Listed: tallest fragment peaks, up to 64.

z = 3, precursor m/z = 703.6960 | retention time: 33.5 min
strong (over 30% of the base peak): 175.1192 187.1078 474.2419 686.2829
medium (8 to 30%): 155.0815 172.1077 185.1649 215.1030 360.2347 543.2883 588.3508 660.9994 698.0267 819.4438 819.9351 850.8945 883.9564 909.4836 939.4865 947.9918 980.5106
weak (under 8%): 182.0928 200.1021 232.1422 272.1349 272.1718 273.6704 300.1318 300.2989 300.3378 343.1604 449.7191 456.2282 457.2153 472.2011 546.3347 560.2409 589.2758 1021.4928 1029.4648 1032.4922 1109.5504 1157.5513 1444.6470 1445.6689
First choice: DVQEFRKPEASSFSTPRK [90%]
Modified residues: none; Elemental formula: C92H145N27O30; Matched intensity: 34%; Cleavages seen: 7 of 17; From protein: Ribosomal L1 domain-containing protein 1 (Rsl1d1, Q8BVY0); Residues the ladder does not order: D1-V2, F5-P8, S11-F13, S14-K18
Fragment annotation: 187.1078 -> a2; 215.1030 -> b2; 343.1604 -> b3; 472.2011 -> b4; 588.3508 -> y5; 698.0267 -> p-NH3+++; 819.4438 -> y14++; 883.9564 -> y15++; 909.4836 -> y8; 939.4865 -> y16-NH3++; 947.9918 -> y16++; 980.5106 -> y9; 1109.5504 -> y10

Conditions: Organism of origin: Mus musculus. Conditions of this sample: material: nuclear extract; extract: GFP-trap immunoprecipitate. The digestion used trypsin. Instrument: Q Exactive HF-X; fragmentation: HCD.